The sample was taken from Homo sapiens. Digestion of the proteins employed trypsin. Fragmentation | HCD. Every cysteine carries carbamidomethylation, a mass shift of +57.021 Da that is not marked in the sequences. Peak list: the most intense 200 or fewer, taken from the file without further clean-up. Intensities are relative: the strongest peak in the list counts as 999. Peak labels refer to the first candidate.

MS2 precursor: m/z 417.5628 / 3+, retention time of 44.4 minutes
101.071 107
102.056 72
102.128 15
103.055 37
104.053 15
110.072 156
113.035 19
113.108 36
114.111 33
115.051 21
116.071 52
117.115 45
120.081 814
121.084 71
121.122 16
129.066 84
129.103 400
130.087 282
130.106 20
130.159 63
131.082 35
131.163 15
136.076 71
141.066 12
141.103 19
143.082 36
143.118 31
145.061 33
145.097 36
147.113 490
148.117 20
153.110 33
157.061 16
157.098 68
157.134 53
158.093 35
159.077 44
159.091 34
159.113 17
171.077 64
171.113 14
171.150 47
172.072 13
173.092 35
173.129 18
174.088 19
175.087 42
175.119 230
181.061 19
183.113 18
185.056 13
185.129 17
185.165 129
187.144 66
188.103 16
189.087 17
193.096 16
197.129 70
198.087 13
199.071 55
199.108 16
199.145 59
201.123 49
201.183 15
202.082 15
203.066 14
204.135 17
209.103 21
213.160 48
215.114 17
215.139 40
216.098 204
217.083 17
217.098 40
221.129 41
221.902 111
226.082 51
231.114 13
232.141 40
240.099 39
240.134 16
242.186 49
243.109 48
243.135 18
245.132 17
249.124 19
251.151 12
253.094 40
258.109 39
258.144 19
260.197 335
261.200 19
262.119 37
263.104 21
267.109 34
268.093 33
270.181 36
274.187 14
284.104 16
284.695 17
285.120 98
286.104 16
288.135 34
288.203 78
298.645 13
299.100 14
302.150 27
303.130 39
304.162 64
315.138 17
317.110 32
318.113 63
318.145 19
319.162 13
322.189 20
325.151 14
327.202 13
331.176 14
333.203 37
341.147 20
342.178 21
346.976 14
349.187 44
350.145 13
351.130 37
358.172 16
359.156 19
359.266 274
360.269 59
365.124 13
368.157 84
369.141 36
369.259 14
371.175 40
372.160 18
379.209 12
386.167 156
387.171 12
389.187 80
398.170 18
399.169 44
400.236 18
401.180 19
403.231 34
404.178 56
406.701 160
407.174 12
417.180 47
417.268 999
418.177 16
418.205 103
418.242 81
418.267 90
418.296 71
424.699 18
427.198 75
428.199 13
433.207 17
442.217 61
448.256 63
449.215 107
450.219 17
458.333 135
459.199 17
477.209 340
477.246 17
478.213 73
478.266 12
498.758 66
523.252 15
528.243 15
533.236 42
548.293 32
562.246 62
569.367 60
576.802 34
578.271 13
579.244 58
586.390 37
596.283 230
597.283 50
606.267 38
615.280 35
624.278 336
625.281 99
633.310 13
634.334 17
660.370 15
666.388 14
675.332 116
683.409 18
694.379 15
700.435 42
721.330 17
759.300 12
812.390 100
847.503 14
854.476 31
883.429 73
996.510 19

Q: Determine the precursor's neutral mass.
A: With 1.00728 as the proton mass, (m/z − 1.00728) × 3 = 1249.667 Da.

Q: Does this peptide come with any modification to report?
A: No, there is none to report.

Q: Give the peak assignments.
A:
101.071 → imm Q
120.081 → imm F
121.084 → imm F isotope
129.103 → y1-H2O
130.087 → y1-NH3
130.106 → y1-H2O isotope
147.113 → y1
148.117 → y1 isotope
188.103 → a2
198.087 → b2-H2O
199.071 → b2-NH3
216.098 → b2
242.186 → y2-H2O
260.197 → y2
261.200 → y2 isotope
285.120 → b3-H2O
286.104 → b3-NH3
303.130 → b3
327.202 → internal QVV
342.178 → internal NQV
359.266 → y3
360.269 → y3 isotope
386.167 → b4-H2O
387.171 → b4-H2O isotope
404.178 → b4
458.333 → y4
533.236 → b5-H2O
569.367 → y5-NH3
586.390 → y5
683.409 → y6-NH3
700.435 → y6
847.503 → y7

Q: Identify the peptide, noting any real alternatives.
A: TNSTFNQVVLK [99%]
Probably mixed in: TGVLAHLEEER, 3+, precursor 418.55. Ions: b2 159.077, y1 175.119, b3 258.144, y2 304.162, y3 433.207, y4 562.246, y5 675.332, y6 812.390, y7 883.429, y8 996.510